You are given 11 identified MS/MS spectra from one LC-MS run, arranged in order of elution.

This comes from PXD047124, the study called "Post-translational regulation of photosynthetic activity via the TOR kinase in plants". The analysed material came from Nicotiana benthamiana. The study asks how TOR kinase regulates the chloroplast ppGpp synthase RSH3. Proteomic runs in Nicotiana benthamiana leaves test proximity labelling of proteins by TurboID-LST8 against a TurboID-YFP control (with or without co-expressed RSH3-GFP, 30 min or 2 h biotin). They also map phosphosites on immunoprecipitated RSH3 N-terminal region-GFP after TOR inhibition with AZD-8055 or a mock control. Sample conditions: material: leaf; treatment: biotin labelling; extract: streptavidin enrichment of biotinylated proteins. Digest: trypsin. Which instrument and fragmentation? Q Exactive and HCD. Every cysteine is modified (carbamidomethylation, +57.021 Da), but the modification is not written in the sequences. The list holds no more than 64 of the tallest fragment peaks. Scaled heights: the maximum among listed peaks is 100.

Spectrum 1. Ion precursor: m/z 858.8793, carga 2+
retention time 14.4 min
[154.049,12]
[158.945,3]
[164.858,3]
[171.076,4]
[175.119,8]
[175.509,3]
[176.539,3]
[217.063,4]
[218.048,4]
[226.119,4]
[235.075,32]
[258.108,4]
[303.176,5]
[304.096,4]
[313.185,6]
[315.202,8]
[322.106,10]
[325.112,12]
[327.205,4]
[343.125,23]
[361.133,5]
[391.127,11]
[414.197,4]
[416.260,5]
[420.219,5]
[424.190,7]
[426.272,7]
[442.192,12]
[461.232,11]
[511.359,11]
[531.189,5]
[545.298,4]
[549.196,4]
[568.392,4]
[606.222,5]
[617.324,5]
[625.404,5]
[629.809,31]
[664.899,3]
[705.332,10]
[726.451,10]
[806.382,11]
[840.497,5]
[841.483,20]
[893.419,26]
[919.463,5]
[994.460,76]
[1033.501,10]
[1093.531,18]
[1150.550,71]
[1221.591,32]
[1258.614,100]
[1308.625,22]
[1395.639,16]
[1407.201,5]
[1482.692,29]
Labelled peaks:
175.119 y1+ +R
303.176 y2+ +Q
416.260 y3+ +L
545.298 y4+ +E
705.332 y5+ +C
806.382 y6+ +T
893.419 y7+ +S
994.460 y8+ +T
1093.531 y9+ +V
1150.550 y10+ +G
1221.591 y11+ +A
1308.625 y12+ +S
1395.639 y13+ +S
1482.692 y14+ +S
235.075 b2+ +SM[Oxidation]
322.106 b3+ +S
171.076 b2-CH4SO+
217.063 b2-H2O+
258.108 b3-CH4SO+
304.096 b3-H2O+
391.127 b4-H2O+
549.196 b6-H2O+
606.222 b7-H2O+
Match: SM[Oxidation]SSSAGVTSTCELQR (prob. 0.99)

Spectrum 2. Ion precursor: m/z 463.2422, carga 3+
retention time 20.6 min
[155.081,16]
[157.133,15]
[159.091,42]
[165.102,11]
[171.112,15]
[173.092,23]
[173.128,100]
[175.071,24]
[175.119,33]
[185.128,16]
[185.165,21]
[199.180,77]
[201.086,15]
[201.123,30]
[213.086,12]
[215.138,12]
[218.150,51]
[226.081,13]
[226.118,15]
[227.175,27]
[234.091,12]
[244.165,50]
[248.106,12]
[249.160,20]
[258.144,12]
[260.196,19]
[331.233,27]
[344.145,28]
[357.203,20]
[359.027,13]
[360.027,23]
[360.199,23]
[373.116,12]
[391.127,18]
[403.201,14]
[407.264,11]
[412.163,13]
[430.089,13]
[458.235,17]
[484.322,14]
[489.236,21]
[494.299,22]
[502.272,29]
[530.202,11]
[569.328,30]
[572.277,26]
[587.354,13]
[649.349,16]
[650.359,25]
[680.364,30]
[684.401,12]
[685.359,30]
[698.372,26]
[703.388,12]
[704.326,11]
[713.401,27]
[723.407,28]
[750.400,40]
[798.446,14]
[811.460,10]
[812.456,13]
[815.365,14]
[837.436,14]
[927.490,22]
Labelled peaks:
175.119 y1+ +R
360.199 y3+ +AN
489.236 y4+ +E
704.326 y6+ +NT
185.128 b2+ +LA
684.401 b7+
798.446 b8+ +N
572.277 y5-H2O+
815.365 y7-H2O+
157.133 a2+
244.165 a3+
Match: LASIGLENTEANR (prob. 0.98)

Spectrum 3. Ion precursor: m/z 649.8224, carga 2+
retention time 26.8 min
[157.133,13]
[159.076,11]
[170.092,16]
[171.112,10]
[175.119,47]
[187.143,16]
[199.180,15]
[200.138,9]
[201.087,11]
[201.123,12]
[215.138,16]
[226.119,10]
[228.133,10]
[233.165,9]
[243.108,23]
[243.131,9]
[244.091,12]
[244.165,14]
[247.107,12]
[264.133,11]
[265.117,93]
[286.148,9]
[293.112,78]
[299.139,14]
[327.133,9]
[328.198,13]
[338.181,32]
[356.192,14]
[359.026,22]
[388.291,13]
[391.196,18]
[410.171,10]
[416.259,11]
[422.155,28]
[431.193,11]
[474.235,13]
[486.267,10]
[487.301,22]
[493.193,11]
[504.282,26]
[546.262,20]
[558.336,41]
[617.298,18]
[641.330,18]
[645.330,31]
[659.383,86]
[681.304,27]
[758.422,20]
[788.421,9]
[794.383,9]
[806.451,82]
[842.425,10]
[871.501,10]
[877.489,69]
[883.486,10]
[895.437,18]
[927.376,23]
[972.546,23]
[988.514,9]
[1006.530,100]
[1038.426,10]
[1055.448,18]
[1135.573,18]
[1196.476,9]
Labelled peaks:
175.119 y1+ +R
416.259 y3+ +LQ
487.301 y4+ +A
558.336 y5+ +A
659.383 y6+ +T
806.451 y7+ +F
877.489 y8+ +A
1006.530 y9+ +E
1135.573 y10+ +E
293.112 b2+ +YE
422.155 b3+ +E
493.193 b4+ +A
286.148 y2-NH3+
988.514 y9-H2O+
265.117 a2+
201.087 int. EA
391.196 int. AFTA
Match: YEEAFTAALQR (prob. 0.99)

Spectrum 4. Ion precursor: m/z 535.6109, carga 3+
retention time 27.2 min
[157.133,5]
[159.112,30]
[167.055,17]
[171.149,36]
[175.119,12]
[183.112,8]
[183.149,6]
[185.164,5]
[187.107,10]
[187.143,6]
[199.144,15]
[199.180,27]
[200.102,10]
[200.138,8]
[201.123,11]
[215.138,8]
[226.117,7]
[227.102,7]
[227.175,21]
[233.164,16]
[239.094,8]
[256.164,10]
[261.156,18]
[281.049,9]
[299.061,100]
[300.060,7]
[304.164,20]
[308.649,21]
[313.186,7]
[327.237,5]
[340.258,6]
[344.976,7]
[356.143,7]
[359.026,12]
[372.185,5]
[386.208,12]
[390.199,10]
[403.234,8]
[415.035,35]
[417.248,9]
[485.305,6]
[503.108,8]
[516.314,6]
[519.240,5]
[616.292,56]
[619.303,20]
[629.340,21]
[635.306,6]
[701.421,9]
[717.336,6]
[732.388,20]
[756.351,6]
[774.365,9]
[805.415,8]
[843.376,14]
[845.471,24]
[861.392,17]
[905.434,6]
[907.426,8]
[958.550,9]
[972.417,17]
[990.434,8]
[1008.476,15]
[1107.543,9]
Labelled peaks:
261.156 y2+ +NK
390.199 y3+ +E
519.240 y4+ +E
616.292 y5+ +P
308.649 y5++
717.336 y6+ +T
774.365 y7+ +G
861.392 y8+ +S
990.434 y9+ +E
199.144 b2+ +VV
256.164 b3+ +G
372.185 y3-H2O+
756.351 y7-H2O+
843.376 y8-H2O+
972.417 y9-H2O+
171.149 a2+
304.164 int. GVF
356.143 int. PEE
403.234 int. VGVF
417.248 int. GVFL
Match: VVGVFLESGTPEENK (prob. 0.99)

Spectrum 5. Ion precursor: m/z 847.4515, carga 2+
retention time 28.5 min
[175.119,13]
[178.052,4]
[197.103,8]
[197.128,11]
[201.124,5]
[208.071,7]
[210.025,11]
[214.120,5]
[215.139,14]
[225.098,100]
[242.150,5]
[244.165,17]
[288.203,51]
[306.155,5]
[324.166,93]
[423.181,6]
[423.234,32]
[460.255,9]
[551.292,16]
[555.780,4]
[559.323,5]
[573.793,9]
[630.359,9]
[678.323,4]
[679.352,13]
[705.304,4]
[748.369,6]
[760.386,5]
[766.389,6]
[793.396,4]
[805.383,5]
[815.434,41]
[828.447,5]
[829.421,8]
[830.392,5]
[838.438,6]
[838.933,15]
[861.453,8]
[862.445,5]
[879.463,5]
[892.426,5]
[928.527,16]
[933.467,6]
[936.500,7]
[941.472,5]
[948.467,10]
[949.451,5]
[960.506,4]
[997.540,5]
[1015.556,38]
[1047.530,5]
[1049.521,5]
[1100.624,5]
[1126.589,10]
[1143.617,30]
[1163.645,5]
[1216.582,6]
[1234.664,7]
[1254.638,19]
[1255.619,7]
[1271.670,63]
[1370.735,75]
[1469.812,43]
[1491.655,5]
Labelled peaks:
175.119 y1+ +R
288.203 y2+ +L
460.255 y4+ +GD
559.323 y5+ +V
630.359 y6+ +A
815.434 y8+ +GQ
928.527 y9+ +I
1015.556 y10+ +S
1143.617 y11+ +Q
1271.670 y12+ +Q
1370.735 y13+ +V
1469.812 y14+ +V
225.098 b2+ +SH
324.166 b3+ +V
423.234 b4+ +V
551.292 b5+ +Q
679.352 b6+ +Q
766.389 b7+ +S
879.463 b8+ +I
936.500 b9+ +G
1234.664 b12+ +QAV
760.386 b15++ +GDL
997.540 y10-H2O+
1126.589 y11-NH3+
1254.638 y12-NH3+
306.155 b3-H2O+
748.369 b7-H2O+
861.453 b8-H2O+
862.445 b8-NH3+
1047.530 b10-NH3+
197.103 a2+
838.438 precursor-H2O++
838.933 precursor-NH3++
201.124 int. SI
Match: SHVVQQSIGQAVGDLR (prob. 0.99)

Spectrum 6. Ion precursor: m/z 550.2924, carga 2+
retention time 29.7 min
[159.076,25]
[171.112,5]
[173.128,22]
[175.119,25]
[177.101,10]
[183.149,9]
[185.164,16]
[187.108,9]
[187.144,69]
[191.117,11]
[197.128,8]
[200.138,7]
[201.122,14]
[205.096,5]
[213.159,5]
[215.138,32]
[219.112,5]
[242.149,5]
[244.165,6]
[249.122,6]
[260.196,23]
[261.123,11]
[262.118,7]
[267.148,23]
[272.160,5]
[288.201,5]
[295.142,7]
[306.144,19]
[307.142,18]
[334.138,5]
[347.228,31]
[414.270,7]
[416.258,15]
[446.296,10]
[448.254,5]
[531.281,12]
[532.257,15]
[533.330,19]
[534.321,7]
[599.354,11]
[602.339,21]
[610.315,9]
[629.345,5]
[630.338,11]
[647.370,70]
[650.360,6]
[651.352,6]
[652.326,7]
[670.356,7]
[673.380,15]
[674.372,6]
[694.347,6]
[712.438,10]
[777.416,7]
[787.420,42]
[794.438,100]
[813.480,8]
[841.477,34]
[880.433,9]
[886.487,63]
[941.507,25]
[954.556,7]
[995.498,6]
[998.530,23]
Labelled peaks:
260.196 y2+ +LK
347.228 y3+ +S
446.296 y4+ +V
533.330 y5+ +S
647.370 y6+ +N
794.438 y7+ +F
941.507 y8+ +F
998.530 y9+ +G
159.076 b2+ +TG
306.144 b3+ +F
630.338 y6-NH3+
777.416 y7-NH3+
Match: TGFFNSVSLK (prob. 0.99)

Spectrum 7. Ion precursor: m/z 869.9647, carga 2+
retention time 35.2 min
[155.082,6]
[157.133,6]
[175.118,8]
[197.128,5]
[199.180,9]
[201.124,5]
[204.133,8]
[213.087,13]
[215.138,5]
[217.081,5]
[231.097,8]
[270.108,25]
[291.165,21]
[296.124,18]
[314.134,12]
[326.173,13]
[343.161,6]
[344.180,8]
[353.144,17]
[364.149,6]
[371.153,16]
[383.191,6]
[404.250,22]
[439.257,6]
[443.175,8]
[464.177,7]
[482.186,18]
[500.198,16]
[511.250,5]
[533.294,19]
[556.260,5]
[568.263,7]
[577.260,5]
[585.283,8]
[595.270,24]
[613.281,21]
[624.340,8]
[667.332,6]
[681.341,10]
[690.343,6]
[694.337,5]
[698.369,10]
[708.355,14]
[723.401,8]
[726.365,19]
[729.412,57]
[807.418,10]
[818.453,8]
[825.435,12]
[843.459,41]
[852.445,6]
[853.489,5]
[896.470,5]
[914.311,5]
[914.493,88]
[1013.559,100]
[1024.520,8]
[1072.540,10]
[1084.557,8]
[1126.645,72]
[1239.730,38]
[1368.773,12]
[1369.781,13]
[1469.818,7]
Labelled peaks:
204.133 y2+ +GK
291.165 y3+ +S
404.250 y4+ +L
533.294 y5+ +E
729.412 y7+ +PV
843.459 y8+ +N
914.493 y9+ +A
1013.559 y10+ +V
1126.645 y11+ +L
1239.730 y12+ +L
1368.773 y13+ +E
1469.818 y14+ +T
155.082 b2+ +GP
270.108 b3+ +D
371.153 b4+ +T
500.198 b5+ +E
613.281 b6+ +L
726.365 b7+ +L
825.435 b8+ +V
896.470 b9+ +A
353.144 b4-H2O+
482.186 b5-H2O+
595.270 b6-H2O+
708.355 b7-H2O+
807.418 b8-H2O+
343.161 a4+
585.283 a6+
698.369 a7+
197.128 int. PV
201.124 int. LS
213.087 int. PD
217.081 int. DT
231.097 int. TE
296.124 int. PDT-H2O
314.134 int. PDT
326.173 int. PVE
344.180 int. TEL
439.257 int. PVEL
443.175 int. PDTE
556.260 int. PDTEL
1369.781 y13+ 13C
Match: GPDTELLVANPVELSGK (prob. 0.99)

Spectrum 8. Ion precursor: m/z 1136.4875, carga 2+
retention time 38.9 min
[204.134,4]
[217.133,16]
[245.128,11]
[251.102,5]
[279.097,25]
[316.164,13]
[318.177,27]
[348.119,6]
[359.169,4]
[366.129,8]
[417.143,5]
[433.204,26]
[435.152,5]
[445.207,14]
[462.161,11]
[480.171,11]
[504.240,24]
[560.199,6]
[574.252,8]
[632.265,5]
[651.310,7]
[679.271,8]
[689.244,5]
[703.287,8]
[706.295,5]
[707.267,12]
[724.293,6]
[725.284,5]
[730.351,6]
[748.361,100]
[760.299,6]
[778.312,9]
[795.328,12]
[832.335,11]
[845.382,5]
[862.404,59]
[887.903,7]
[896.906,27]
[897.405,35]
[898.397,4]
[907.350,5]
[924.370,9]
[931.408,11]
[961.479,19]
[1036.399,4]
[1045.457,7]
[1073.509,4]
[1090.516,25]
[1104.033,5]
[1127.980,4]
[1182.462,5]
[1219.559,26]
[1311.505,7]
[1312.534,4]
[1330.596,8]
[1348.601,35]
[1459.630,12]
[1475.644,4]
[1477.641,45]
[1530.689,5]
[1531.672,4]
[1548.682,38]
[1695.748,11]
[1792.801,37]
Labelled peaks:
204.134 y2+ +GK
318.177 y4+ +GG
433.204 y5+ +D
504.240 y6+ +A
651.310 y7+ +F
748.361 y8+ +P
862.404 y9+ +N
961.479 y10+ +V
1090.516 y11+ +E
1219.559 y12+ +E
1348.601 y13+ +E
1477.641 y14+ +E
1548.682 y15+ +A
1695.748 y16+ +F
1792.801 y17+ +P
896.906 y17++
279.097 b2+ +YD
366.129 b3+ +S
480.171 b4+ +N
724.293 b6+ +PF
795.328 b7+ +A
924.370 b8+ +E
1182.462 b10+ +EE
1311.505 b11+ +E
730.351 y8-H2O+
845.382 y9-NH3+
1330.596 y13-H2O+
1459.630 y14-H2O+
887.903 y17-H2O++
348.119 b3-H2O+
462.161 b4-H2O+
560.199 b5-NH3+
707.267 b6-NH3+
907.350 b8-NH3+
251.102 a2+
1127.980 precursor-NH3++
217.133 int. PF-CO
245.128 int. PF
316.164 int. PFA
359.169 int. NPF
445.207 int. PFAE
574.252 int. PFAEE
897.405 y17++ 13C
Match: YDSNPFAEEEEVNPFADGGGK (prob. 0.99)

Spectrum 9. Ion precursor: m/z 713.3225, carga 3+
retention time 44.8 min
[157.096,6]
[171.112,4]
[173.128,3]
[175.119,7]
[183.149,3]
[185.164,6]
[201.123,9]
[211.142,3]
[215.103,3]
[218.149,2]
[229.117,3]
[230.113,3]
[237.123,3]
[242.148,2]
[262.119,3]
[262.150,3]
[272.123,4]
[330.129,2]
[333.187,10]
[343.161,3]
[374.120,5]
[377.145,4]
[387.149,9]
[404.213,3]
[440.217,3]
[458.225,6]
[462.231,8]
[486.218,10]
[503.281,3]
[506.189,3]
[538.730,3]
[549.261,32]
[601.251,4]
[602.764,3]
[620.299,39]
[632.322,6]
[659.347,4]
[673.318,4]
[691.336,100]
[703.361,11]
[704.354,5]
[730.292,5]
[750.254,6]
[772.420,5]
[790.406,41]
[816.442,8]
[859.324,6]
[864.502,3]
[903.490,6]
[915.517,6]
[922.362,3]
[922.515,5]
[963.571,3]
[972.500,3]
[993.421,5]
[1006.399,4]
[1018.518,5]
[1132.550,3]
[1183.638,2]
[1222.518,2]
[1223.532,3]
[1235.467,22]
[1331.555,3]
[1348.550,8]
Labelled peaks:
175.119 y1+ +R
262.150 y2+ +S
333.187 y3+ +A
462.231 y4+ +E
549.261 y5+ +S
620.299 y6+ +A
691.336 y7+ +A
790.406 y8+ +V
903.490 y9+ +L
1018.518 y10+ +D
1132.550 y11+ +N
157.096 b2+ +GV
272.123 b3+ +D
387.149 b4+ +D
486.218 b5+ +V
601.251 b6+ +D
730.292 b7+ +E
859.324 b8+ +E
1006.399 b9+ +F
1235.467 b11+ +ND
1348.550 b12+ +L
673.318 y7-H2O+
458.225 a5+
171.112 int. VA
201.123 int. DL-CO
215.103 int. VD
229.117 int. DL
230.113 int. AAS
242.148 int. VAA
262.119 int. FN
330.129 int. VDD
343.161 int. NDL
374.120 int. DEE
377.145 int. FND
506.189 int. EFND
Match: GVDDVDEEFNDLVAASEASR (prob. 0.99)
Probably co-isolated: LPMFGCTDATQVLAEVGEAK, charge 3, m/z 713.01; its peaks: b2+ 211.142, y2+ 218.149, y4+ 404.213, y5+ 503.281, y6+ 632.322, y7+ 703.361, y8+ 816.442, y9+ 915.517, b9+ 993.421, b11+ 1222.518

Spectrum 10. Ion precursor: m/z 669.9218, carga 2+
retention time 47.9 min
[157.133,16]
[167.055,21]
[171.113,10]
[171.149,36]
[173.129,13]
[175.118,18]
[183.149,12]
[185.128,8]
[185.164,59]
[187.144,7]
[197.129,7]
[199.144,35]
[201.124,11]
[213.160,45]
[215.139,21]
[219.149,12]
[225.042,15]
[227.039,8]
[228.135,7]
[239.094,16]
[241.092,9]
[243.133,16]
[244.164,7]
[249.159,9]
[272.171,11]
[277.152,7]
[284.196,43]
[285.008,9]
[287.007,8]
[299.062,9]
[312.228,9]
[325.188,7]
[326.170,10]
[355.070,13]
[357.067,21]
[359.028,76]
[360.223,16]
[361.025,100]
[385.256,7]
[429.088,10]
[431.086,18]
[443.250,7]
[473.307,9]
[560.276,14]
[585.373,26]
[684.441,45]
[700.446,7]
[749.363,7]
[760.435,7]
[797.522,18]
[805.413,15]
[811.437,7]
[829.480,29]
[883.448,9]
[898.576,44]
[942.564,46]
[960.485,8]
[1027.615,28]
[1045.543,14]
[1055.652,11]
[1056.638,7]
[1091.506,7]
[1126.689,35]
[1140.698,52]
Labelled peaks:
175.118 y1+ +R
272.171 y2+ +P
385.256 y3+ +L
585.373 y5+ +SL
684.441 y6+ +V
797.522 y7+ +I
898.576 y8+ +T
1027.615 y9+ +E
1140.698 y10+ +L
199.144 b2+ +VV
312.228 b3+ +L
171.149 a2+
443.250 int. VLET
Match: VVLETIVSLLPR (prob. 0.99)

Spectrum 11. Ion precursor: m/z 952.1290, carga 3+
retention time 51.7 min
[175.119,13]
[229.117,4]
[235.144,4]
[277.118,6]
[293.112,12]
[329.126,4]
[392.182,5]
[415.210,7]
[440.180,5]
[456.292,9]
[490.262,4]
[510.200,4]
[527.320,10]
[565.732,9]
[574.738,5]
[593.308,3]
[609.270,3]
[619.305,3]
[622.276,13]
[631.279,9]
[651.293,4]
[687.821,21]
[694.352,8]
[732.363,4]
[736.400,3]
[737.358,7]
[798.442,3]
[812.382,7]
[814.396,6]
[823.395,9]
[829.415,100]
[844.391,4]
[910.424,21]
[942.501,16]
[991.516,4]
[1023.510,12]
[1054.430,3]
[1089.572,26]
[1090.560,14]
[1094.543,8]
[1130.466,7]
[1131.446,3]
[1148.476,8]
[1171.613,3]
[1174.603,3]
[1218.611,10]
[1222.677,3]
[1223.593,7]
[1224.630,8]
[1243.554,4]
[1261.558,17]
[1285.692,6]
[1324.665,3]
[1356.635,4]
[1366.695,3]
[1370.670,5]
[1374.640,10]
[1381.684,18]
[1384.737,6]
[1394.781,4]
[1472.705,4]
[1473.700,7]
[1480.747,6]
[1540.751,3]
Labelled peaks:
175.119 y1+ +R
490.262 y4+ +SLD
732.363 y6+ +NQ
829.415 y7+ +P
415.210 y7++
942.501 y8+ +L
1089.572 y9+ +F
1218.611 y10+ +E
1381.684 y11+ +Y
1480.747 y12+ +V
1148.476 b11+
1261.558 b12+ +L
1374.640 b13+ +L
1473.700 b14+ +V
812.382 y7-NH3+
1130.466 b11-H2O+
1243.554 b12-H2O+
1356.635 b13-H2O+
229.117 int. LD
277.118 int. EF
293.112 int. YE
392.182 int. VYE
440.180 int. YEF
Match: LLGCSCSGPESLLVYEFLPNQSLDR (prob. 0.90)